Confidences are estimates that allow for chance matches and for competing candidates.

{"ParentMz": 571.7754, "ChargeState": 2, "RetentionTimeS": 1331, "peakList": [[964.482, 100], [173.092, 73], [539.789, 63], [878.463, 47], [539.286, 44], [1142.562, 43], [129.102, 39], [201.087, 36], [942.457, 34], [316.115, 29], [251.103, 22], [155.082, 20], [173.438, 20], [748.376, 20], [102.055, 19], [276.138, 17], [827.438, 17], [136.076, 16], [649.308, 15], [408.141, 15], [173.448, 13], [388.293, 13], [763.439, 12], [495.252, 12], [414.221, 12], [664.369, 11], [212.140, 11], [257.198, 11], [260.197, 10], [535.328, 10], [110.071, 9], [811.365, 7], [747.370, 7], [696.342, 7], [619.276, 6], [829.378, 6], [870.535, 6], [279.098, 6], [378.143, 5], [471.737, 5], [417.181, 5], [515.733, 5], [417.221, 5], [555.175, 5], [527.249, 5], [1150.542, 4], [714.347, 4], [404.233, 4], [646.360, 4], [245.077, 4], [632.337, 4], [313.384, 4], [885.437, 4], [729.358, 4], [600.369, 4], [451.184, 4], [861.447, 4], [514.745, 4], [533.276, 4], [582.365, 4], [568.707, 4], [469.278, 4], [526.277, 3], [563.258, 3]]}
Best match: AEDYEM(+15.99)KKI - 0.99
PTMs: oxidation on M6; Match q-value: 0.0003; Taxon: Homo sapiens
Peak identities: immonium E (102.06); immonium Y (136.08); a2 (173.09); b2 (201.09); y2 (260.20); b3 (316.12); y3 (388.29); int(M(+15.99)KK) (404.23); int(EDY) (408.14); y6^2 (414.22); y7^2 (471.74); y8-H2O^2 (527.25); int(EM(+15.99)KK) (533.28); y4 (535.33); int(DYEM(+15.99)) (555.18); p-NH3^2 (563.26); y5-CH4SO (600.37); y5-H2O (646.36); y5 (664.37); y6-CH4SO (763.44); y6 (827.44); y7-CH4SO (878.46); y7 (942.46)

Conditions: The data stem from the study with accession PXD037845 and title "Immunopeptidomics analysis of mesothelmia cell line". The sample was sourced from Homo sapiens. Undigested sample; no protease applied. Analysis was carried out on Orbitrap Fusion.